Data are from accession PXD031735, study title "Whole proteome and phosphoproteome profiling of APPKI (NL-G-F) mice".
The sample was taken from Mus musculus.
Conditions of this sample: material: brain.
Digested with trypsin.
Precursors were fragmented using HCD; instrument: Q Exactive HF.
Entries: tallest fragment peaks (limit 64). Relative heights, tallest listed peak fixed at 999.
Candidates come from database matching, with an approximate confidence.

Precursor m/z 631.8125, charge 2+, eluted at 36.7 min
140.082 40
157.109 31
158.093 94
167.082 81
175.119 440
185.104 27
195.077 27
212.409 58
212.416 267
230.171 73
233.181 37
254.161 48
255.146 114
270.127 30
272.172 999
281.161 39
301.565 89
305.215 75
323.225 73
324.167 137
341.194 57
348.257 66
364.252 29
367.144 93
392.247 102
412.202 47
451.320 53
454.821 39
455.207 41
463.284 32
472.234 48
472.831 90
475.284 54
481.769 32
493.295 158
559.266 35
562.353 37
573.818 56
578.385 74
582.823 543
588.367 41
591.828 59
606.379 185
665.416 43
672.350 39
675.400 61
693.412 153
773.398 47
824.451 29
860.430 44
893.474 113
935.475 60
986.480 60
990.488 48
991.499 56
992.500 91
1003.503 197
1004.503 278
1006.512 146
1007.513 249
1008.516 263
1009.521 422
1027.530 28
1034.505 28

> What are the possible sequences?
(+304.21)-STLSMS(+79.97)PR
Reliability: 0.99

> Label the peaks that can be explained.
y1-H2O = 157.109 | y1-NH3 = 158.093 | y1 = 175.119 | y2-H2O = 254.161 | y2-NH3 = 255.146 | y2 = 272.172 | cleaved tag = 305.215 | y3-H3PO4 = 341.194 | a1 = 364.252 | b1 = 392.247 | y4-H3PO4 = 472.234 | b2-H2O = 475.284 | b2 = 493.295 | y5-H3PO4 = 559.266 | a3 = 578.385 | prec-H3PO4^2 = 582.823 | b3-H2O = 588.367 | b3 = 606.379 | a4 = 665.416 | y6-H3PO4 = 672.350 | b4-H2O = 675.400 | b4 = 693.412 | y7-H3PO4 = 773.398 | b5 = 824.451 | b6-H3PO4 = 893.474

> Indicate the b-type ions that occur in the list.
b1, b2, b3, b4 and b5.

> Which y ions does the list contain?
y1 and y2.

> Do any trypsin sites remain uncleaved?
No missed sites.

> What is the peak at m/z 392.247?
m/z 392.247, ion b1, the first residue (S), charge 1+.